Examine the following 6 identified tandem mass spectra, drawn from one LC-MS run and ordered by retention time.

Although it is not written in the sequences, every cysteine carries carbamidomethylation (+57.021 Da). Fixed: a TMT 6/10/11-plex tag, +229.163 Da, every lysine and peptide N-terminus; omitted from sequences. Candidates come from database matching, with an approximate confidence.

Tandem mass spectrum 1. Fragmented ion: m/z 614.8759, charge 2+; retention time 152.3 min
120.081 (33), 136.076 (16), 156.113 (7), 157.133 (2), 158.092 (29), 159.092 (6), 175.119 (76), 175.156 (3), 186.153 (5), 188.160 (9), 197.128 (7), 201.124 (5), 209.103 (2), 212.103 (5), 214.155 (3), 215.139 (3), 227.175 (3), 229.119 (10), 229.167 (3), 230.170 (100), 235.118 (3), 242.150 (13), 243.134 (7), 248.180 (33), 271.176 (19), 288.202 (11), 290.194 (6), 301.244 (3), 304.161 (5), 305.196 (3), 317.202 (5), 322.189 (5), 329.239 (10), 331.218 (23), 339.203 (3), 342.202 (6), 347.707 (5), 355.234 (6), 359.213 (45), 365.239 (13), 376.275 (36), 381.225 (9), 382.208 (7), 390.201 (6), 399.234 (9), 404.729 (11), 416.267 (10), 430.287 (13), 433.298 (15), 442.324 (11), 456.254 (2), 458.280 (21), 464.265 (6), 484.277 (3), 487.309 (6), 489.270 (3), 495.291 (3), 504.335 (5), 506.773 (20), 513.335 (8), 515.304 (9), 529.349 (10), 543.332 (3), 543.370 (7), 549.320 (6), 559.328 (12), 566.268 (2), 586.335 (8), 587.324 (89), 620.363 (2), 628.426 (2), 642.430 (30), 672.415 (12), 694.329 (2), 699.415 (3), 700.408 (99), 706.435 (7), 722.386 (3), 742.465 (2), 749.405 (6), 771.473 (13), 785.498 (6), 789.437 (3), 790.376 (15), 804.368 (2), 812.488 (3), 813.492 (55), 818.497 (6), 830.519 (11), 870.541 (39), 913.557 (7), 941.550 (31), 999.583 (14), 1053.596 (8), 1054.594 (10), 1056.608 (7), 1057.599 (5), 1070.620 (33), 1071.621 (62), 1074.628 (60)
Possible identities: {"EVELLQLR": "99%"}
From protein: 5-azacytidine-induced protein 2 (AZI2, Q9H6S1) | Residues the ladder does not order: none
Explained peaks: intact tag at 230.170, b4 at 700.408, b3 at 587.324, y1 at 175.119, b5 at 813.492, b1 at 359.213, y7 at 870.541, b6 at 941.550, y5 at 642.430, y1-NH3 at 158.092, a1 at 331.218, b2 at 458.280, y2-NH3 at 271.176, int(LQ) at 242.150, y6 at 771.473, a2 at 430.287, a3 at 559.328, a4 at 672.415, y2 at 288.202, int(VE) at 229.119, y4 at 529.349, y3-NH3 at 399.234, int(EL) at 243.134, a6 at 913.557, int(LLQ) at 355.234, int(VEL) at 342.202, a5 at 785.498, int(VE-CO) at 201.124, int(EL-CO) at 215.139, int(ELLQ) at 484.277, int(LL) at 227.175, int(LQ-CO) at 214.155

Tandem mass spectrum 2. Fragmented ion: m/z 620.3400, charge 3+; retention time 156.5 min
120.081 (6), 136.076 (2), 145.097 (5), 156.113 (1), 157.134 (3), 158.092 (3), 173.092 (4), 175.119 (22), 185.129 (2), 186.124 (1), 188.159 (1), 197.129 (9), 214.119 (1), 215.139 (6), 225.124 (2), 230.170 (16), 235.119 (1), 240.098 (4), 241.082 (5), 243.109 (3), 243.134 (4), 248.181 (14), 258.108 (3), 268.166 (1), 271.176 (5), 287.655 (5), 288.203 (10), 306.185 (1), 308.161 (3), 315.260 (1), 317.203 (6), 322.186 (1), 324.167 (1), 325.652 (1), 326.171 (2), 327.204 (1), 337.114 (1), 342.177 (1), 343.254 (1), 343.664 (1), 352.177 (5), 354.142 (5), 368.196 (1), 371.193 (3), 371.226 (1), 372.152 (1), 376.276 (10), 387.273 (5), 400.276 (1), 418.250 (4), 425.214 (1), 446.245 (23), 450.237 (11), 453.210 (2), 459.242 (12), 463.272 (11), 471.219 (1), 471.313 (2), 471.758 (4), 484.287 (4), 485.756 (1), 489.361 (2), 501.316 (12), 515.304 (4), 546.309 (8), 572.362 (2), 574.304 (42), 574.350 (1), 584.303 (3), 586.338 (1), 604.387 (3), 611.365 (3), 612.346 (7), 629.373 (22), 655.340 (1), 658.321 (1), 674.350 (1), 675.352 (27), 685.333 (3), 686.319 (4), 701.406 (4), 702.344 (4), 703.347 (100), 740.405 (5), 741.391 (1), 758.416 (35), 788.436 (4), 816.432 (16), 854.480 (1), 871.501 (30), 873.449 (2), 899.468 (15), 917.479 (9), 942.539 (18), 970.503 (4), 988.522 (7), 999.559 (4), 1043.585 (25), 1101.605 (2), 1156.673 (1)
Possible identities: {"SEQEITALEQNVIR": "99%"}
From protein: Isoform 4 of Leucine-rich repeat flightless-interacting protein 1 (LRRFIP1, Q32MZ4-4) | Residues the ladder does not order: none
Explained peaks: b4 at 703.347, b3 at 574.304, y6 at 758.416, y7 at 871.501, a4 at 675.352, y9 at 1043.585, b2 at 446.245, y1 at 175.119, y5 at 629.373, y8 at 942.539, intact tag at 230.170, b5 at 816.432, b6-H2O at 899.468, y4 at 501.316, y2 at 288.203, int(IT-H2O) at 197.129, b6 at 917.479, a3 at 546.309, b7 at 988.522, y5-NH3 at 612.346, b1 at 317.203, int(IT) at 215.139, int(EQN-H2O) at 354.142, int(TA-CO) at 145.097, y3 at 387.273, y2-NH3 at 271.176, y6-H2O at 740.405, a5 at 788.436, int(TA) at 173.092, b7-H2O at 970.503, y4-NH3 at 484.287, a2 at 418.250, int(EQ-H2O) at 240.098, b4-NH3 at 686.319, int(EI) at 243.134, y1-NH3 at 158.092, int(EQ) at 258.108, int(AL-CO) at 157.134, int(QN) at 243.109, int(QEI) at 371.193, b4-H2O at 685.333, int(AL) at 185.129, int(EI-H2O) at 225.124, b8 at 1101.605, int(NV-CO) at 186.124, int(QNV) at 342.177, y10 at 1156.673, int(NV) at 214.119, int(EQNV) at 471.219, int(NVI) at 327.204, y6-NH3 at 741.391, y7-NH3 at 854.480, int(EQN) at 372.152

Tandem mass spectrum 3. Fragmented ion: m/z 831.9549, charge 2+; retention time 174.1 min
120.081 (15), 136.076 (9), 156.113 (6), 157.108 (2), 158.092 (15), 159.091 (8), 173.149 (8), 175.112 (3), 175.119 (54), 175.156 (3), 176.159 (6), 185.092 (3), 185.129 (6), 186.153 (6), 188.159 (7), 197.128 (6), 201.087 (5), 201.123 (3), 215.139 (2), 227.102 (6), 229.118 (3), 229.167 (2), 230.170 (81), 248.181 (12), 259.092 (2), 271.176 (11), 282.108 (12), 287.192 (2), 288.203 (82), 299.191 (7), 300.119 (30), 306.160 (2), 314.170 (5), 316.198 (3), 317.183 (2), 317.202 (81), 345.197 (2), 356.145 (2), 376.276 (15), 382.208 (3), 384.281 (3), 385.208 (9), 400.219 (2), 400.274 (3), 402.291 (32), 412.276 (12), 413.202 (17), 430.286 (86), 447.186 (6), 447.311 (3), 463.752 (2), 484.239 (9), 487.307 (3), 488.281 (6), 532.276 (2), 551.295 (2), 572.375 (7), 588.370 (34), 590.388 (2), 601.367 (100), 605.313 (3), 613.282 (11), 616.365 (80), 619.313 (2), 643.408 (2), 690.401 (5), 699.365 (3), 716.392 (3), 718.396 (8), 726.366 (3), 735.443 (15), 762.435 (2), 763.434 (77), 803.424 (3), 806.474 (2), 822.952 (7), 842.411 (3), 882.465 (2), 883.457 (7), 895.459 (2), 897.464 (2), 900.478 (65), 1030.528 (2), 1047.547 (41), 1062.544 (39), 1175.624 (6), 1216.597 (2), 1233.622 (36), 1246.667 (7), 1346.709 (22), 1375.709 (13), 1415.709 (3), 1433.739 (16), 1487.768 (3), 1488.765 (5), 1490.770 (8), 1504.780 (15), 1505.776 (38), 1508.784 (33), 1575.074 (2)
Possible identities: {"SLWFPSDLAELR": "99%"}
From protein: Transmembrane protein 41A (TMEM41A, Q96HV5) | Residues the ladder does not order: none
Explained peaks: y5 at 601.367, b2 at 430.286, y2 at 288.203, intact tag at 230.170, b1 at 317.202, b3 at 616.365, b4 at 763.434, y8 at 900.478, y1 at 175.119, y9 at 1047.547, b7 at 1062.544, y10 at 1233.622, a3 at 588.370, a2 at 402.291, int(PSD) at 300.119, y11 at 1346.709, int(PSDL) at 413.202, y1-NH3 at 158.092, immonium F at 120.081, a4 at 735.443, b10 at 1375.709, int(PSD-H2O) at 282.108, b2-H2O at 412.276, y2-NH3 at 271.176, int(PSDLAE) at 613.282, int(PSDLA) at 484.239, immonium W at 159.091, b9 at 1246.667, prec-H2O^2 at 822.952, y8-NH3 at 883.457, int(FPSD) at 447.186, y4 at 488.281, b8 at 1175.624, int(LA) at 185.129, int(LAE) at 314.170, int(AE) at 201.087, int(DL) at 229.118, y6 at 716.392, int(PS) at 185.092, int(DL-CO) at 201.123, y6-NH3 at 699.365, y7 at 803.424, y3-NH3 at 400.219, y1-H2O at 157.108, y10-NH3 at 1216.597, y9-NH3 at 1030.528, y8-H2O at 882.465

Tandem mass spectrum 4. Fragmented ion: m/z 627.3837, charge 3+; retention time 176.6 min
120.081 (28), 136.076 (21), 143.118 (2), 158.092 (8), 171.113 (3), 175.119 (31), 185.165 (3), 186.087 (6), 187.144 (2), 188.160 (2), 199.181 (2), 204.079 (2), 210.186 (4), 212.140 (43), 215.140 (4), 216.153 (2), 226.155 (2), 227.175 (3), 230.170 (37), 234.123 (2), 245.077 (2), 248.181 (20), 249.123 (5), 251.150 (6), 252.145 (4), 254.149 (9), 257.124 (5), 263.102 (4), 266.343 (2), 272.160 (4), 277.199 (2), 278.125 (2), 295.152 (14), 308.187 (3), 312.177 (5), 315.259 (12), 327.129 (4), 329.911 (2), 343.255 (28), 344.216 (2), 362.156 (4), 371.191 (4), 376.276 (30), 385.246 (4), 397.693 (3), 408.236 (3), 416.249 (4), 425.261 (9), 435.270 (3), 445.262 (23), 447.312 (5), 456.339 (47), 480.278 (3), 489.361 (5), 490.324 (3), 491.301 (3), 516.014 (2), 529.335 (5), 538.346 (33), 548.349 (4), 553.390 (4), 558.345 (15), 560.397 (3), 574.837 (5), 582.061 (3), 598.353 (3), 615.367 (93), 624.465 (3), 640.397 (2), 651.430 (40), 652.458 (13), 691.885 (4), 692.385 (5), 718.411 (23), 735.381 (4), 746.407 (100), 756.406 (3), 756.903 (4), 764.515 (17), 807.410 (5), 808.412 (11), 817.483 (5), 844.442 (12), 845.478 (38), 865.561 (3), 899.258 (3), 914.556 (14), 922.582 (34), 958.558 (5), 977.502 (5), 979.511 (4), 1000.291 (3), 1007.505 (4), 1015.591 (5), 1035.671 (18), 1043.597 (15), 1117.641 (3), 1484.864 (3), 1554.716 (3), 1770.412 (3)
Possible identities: {"TNLGMVLGTLILLHR": "99%"}
From protein: Paladin (PALD1, Q9ULE6) | Residues the ladder does not order: T1-N2
Explained peaks: b5 at 746.407, b4 at 615.367, y5 at 651.430, b6 at 845.478, intact tag at 230.170, y8 at 922.582, y4 at 538.346, y1 at 175.119, a5 at 718.411, b2 at 445.262, y9 at 1035.671, y6 at 764.515, b3 at 558.345, y2-NH3 at 295.152, int(LGT-H2O) at 254.149, y3 at 425.261, y1-NH3 at 158.092, int(LH) at 251.150, b7 at 958.558, b8 at 1015.591, a6 at 817.483, y2 at 312.177, int(LGT) at 272.160, int(TL) at 215.140, int(LGTL) at 385.246, y7 at 865.561, y3-NH3 at 408.236, int(LI) at 227.175, int(LG) at 171.113, int(TL-CO) at 187.144, int(LI-CO) at 199.181, int(LG-CO) at 143.118

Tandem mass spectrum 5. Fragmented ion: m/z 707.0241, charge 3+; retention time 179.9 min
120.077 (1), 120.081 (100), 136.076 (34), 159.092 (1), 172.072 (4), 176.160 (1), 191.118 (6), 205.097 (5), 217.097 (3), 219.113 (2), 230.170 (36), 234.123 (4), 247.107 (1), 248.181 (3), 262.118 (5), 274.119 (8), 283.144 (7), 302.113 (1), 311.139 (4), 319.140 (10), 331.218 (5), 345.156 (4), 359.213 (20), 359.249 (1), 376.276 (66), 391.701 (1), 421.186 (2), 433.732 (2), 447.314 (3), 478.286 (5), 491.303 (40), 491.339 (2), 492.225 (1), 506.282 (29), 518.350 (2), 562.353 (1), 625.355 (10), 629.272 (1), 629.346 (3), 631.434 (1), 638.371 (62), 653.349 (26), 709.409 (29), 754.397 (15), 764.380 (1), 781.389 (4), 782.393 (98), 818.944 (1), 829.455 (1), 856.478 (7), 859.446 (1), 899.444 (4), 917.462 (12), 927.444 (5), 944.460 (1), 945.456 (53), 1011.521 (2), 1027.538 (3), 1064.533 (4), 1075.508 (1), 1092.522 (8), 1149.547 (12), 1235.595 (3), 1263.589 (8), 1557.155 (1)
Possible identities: {"EFFEYFGNFAFDK": "99%"}
From protein: Poly(A) RNA polymerase, mitochondrial (MTPAP, Q9NVV4) | Residues the ladder does not order: none
Explained peaks: immonium F at 120.081, b4 at 782.393, y1 at 376.276, y3 at 638.371, b5 at 945.456, y2 at 491.303, intact tag at 230.170, immonium Y at 136.076, y4 at 709.409, b2 at 506.282, b3 at 653.349, b1 at 359.213, a4 at 754.397, a5 at 917.462, b7 at 1149.547, a3 at 625.355, int(FGN) at 319.140, b8 at 1263.589, b6 at 1092.522, y5 at 856.478, int(YF-CO) at 283.144, int(FA-CO) at 191.118, a2 at 478.286, int(FG) at 205.097, a1 at 331.218, b5-H2O at 927.444, int(NF) at 262.118, int(GN) at 172.072, int(YF) at 311.139, a6 at 1064.533, int(NF-CO) at 234.123, y7 at 1027.538, a8 at 1235.595, int(FA) at 219.113, y1-NH3 at 359.249, b4-H2O at 764.380

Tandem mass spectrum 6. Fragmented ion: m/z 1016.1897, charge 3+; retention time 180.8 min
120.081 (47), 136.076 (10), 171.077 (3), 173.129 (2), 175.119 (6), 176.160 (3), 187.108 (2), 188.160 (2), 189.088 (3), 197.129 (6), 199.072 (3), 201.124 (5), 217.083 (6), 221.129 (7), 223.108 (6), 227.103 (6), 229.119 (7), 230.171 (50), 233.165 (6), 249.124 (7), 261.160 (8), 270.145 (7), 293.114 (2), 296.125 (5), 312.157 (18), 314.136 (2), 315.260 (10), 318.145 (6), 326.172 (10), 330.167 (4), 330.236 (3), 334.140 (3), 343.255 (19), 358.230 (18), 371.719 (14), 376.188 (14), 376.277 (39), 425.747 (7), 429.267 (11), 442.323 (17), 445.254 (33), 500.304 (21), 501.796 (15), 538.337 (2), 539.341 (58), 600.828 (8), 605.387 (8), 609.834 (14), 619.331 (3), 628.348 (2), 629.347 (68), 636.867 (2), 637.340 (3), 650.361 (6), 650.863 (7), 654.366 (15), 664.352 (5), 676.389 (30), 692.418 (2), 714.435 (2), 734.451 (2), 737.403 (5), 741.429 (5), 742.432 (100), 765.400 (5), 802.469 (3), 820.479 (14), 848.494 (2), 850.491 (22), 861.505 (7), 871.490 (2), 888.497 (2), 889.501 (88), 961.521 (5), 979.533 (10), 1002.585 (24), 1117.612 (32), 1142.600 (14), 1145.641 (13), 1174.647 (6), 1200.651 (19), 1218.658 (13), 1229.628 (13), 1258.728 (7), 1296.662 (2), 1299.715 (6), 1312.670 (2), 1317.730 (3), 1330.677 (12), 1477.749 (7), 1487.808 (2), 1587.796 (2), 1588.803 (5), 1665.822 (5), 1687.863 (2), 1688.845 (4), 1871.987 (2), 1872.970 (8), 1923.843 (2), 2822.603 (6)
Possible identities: {"QAAELFLDTVSTFTSYELM[Oxidation]DYK": "90%"}
From protein: 26S proteasome non-ATPase regulatory subunit 6 (PSMD6, Q15008) | Residues the ladder does not order: S11-M19
Explained peaks: b5 at 742.432, b6 at 889.501, b4 at 629.347, y2 at 539.341, intact tag at 230.171, immonium F at 120.081, y1 at 376.277, b8 at 1117.612, b7 at 1002.585, y5-CH4SO at 850.491, b3 at 500.304, b9-H2O at 1200.651, int(LDT-H2O) at 312.157, b1 at 358.230, y3 at 654.366, y7-CH4SO at 1142.600, int(FLD) at 376.188, y8-CH4SO at 1229.628, b9 at 1218.658, y9-CH4SO at 1330.677, b2 at 429.267, immonium Y at 136.076, y6-CH4SO at 979.533, int(LF) at 261.160, int(LD) at 229.119, int(TF) at 249.124, y10-CH4SO at 1477.749, int(TF-CO) at 221.129, a6 at 861.505, int(DT) at 217.083, b10-H2O at 1299.715, int(LF-CO) at 233.165, int(TV) at 201.124, y4-CH4SO at 737.403, y12-CH4SO at 1665.822, int(LDT) at 330.167, int(ST) at 189.088, int(DT-H2O) at 199.072, b10 at 1317.730, a1 at 330.236, y3-NH3 at 637.340, int(ST-H2O) at 171.077, b12-H2O at 1487.808, b6-H2O at 871.490, int(TV-CO) at 173.129, a5 at 714.435, int(VS) at 187.108, int(YE) at 293.114

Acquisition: Origin (species): Homo sapiens. Sample details: material: lung tissue; clinical group: never-smoker lung adenocarcinoma without EGFR or ALK alteration; extract: tryptic peptides, high-pH reversed-phase fraction, global proteome; fraction: 15. The enzyme used for digestion was trypsin. Setup: Q Exactive, HCD.